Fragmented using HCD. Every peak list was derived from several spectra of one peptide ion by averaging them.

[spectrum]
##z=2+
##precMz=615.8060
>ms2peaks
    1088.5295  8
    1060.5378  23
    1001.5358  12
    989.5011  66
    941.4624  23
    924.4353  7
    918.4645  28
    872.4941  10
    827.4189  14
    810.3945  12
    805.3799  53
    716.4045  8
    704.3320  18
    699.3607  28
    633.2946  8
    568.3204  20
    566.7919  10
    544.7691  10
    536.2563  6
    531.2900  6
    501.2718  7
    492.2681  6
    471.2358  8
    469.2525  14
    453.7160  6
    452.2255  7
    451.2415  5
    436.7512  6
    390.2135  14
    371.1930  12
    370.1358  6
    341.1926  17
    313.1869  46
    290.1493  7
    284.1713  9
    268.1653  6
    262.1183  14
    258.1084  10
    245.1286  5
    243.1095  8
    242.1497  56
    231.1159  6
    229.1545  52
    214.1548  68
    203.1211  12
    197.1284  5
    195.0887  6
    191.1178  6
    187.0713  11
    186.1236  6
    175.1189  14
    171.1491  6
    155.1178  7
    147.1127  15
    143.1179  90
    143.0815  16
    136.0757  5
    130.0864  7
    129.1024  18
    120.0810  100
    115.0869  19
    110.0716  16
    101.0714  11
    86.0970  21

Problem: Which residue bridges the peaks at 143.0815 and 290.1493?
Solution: The gap amounts to 147.0678; the matching residue is phenylalanine (F) at residue mass 147.0684.

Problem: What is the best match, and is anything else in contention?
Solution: AAFNQMVQGHK
Assignment confidence: 0.99

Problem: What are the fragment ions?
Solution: {"101.0714": "Imm-Q", "110.0716": "Imm-H", "115.0869": "a2", "120.0810": "Imm-F", "129.1024": "y1-H2O", "130.0864": "y1-NH3", "143.0815": "b2", "147.1127": "y1", "284.1713": "y2", "290.1493": "b3", "341.1926": "y3", "451.2415": "y4-H2O", "452.2255": "y4-NH3", "469.2525": "y4", "471.2358": "y8^2", "536.2563": "y9-NH3^2", "544.7691": "y9^2", "568.3204": "y5", "699.3607": "y6", "810.3945": "y7-NH3", "827.4189": "y7", "924.4353": "y8-NH3", "941.4624": "y8", "1088.5295": "y9"}

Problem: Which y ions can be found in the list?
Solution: y1, y2, y3, y4, y5, y6, y7, y8 and y9.

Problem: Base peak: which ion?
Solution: mz=120.0810; ion=Imm-F; description=the immonium ion of phenylalanine

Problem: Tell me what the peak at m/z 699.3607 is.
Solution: The m/z 699.3607 peak is y6, meaning the last 6 residues (MVQGHK), charge 1+.